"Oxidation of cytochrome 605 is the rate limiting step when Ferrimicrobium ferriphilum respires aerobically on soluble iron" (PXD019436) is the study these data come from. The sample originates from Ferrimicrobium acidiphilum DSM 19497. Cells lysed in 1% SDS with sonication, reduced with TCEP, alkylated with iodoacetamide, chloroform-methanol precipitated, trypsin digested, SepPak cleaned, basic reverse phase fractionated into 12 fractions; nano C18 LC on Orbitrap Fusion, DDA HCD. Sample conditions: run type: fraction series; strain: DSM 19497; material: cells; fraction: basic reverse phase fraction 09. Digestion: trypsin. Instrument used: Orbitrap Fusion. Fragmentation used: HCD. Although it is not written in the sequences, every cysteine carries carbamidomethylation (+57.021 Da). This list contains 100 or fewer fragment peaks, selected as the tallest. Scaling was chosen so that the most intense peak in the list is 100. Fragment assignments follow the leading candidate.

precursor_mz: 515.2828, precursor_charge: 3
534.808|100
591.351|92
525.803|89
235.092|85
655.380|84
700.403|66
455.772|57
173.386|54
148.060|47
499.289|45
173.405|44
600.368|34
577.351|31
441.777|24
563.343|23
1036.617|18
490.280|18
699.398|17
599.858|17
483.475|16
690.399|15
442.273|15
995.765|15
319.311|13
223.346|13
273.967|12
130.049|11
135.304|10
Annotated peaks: {"y1-H2O": 130.05, "y1": 148.06, "y2": 235.09, "b8^2": 455.77, "b9-H2O^2": 490.28, "b9^2": 499.29, "b10-H2O^2": 525.80, "b10^2": 534.81, "b5": 563.34, "b11^2": 591.35, "b12^2": 655.38, "b6": 700.40}
Likeliest peptide: RAHVVHPISALQSE
Confidence in the match: confident
Could also be: nothing close
Modified residues: none
Elemental formula: C67H110N22O20
Calculated monoisotopic mass: 1542.8267 Da
Precursor mass error: -0.1 ppm
Share of listed intensity explained: 67%
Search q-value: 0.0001
Precursor neutral mass: 1542.827 Da
Residues whose order the peaks leave open: R1-V5, P7-I8